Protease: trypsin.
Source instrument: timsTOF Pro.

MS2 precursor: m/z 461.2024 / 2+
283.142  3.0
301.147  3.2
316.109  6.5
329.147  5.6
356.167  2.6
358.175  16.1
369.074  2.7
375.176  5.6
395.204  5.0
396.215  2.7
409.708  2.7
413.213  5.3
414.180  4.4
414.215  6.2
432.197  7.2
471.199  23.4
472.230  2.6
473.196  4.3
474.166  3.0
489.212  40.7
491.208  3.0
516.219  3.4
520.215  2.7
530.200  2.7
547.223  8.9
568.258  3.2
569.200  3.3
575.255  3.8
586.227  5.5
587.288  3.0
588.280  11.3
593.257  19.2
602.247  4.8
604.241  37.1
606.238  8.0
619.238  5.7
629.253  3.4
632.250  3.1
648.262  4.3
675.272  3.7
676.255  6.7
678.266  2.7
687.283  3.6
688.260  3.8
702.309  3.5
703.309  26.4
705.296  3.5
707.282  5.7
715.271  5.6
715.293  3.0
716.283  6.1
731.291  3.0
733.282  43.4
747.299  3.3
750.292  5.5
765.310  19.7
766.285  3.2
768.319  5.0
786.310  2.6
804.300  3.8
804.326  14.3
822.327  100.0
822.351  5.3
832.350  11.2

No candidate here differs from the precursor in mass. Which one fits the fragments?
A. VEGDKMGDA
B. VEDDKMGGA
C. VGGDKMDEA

Choice C, VGGDKMDEA. Matches among the b and y ions: 2 for A, 2 for B and 7 for C.

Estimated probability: 99%
Ions assigned: 593.257 y(5), 765.310 y(7), 822.327 y(8), 329.147 b(4), 588.280 b(6), 703.309 b(7), 832.350 b(8), 316.109 y(3)-H2O, 575.255 y(5)-H2O, 747.299 y(7)-H2O, 804.326 y(8)-H2O, 358.175 internal-GGDK